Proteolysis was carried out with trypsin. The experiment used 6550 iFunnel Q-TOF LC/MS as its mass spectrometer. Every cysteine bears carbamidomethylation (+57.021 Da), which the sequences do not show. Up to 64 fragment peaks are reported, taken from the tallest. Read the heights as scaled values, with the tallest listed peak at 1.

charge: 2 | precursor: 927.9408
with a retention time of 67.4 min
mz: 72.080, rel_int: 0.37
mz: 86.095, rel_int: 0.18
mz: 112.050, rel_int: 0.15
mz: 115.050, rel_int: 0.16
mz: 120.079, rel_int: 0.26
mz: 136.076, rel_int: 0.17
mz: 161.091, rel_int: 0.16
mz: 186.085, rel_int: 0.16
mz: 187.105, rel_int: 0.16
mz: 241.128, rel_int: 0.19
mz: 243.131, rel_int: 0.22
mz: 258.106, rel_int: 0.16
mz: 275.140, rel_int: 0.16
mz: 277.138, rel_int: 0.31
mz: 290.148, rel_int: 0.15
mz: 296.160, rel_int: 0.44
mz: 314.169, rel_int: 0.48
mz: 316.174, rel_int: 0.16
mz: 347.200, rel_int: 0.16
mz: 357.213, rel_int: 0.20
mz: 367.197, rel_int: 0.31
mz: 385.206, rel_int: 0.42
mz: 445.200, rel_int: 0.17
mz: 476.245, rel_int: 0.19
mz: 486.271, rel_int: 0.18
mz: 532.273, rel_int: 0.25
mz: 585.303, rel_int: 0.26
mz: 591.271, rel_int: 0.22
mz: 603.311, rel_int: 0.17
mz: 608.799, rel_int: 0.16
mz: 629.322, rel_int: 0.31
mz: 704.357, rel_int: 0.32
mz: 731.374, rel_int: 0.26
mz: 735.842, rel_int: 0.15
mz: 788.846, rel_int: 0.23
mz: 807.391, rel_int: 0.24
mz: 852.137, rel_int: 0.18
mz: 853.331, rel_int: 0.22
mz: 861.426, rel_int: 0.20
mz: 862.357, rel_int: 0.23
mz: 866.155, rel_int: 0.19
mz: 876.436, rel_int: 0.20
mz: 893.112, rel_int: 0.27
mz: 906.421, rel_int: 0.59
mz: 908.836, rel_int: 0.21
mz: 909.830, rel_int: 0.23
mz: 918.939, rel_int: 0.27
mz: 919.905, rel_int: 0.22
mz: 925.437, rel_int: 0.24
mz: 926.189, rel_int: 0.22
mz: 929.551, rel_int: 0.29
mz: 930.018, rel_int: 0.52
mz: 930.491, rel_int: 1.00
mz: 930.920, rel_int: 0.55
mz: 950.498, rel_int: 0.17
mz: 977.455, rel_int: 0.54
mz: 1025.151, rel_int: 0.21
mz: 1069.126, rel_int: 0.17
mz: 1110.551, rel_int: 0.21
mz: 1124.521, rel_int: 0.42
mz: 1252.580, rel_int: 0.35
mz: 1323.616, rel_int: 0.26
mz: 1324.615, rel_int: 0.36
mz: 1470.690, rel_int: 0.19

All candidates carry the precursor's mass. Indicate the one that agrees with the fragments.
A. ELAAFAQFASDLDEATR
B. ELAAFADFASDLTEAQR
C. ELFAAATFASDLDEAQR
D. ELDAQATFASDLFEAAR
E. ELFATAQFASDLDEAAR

Answer: A
Matched fragment ions of the b and y series: 17 for A, 9 for B, 8 for C, 1 for D and 1 for E.

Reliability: 99%
Peak annotations: 86.095 is Imm-L/I | 120.079 is Imm-F | 243.131 is b2 | 290.148 is internal AAF | 296.160 is b3-H2O | 314.169 is b3 | 347.200 is y3 | 357.213 is a4 | 367.197 is b4-H2O | 385.206 is b4 | 445.200 is y8-NH3 2+ | 476.245 is y4 | 532.273 is b5 | 585.303 is b6-H2O | 591.271 is y5 | 603.311 is b6 | 704.357 is y6 | 731.374 is b7 | 735.842 is y13 2+ | 861.426 is b8-NH3 | 906.421 is y8 | 918.939 is parent-H2O 2+ | 977.455 is y9 | 1124.521 is y10 | 1252.580 is y11 | 1323.616 is y12 | 1324.615 is y12 isotope | 1470.690 is y13